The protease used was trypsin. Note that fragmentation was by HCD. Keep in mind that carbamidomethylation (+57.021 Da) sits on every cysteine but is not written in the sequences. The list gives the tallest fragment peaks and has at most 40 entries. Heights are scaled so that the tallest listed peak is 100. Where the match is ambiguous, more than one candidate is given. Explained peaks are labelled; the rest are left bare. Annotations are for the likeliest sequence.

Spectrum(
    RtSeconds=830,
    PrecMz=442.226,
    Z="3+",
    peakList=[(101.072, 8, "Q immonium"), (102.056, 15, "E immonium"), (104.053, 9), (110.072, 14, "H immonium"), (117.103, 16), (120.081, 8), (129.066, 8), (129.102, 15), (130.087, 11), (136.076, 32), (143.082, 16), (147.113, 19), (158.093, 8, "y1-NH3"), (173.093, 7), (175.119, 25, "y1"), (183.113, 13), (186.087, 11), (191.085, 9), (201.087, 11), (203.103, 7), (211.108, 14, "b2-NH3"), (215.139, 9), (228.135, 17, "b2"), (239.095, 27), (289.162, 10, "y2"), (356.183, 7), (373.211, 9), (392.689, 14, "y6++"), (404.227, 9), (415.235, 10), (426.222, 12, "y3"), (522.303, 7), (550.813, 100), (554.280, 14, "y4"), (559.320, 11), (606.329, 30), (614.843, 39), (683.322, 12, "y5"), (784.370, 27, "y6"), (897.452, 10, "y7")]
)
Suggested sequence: LNAEITEQHNR
Est. probability: 0.99
Next best: nothing close
Theoretical neutral mass: 1323.6531 Da; Explained intensity: 31%; Cleavages seen: 8 of 10; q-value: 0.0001; Measured neutral mass: 1323.656 Da; Order not shown by the fragments: L1-N2, A3-E4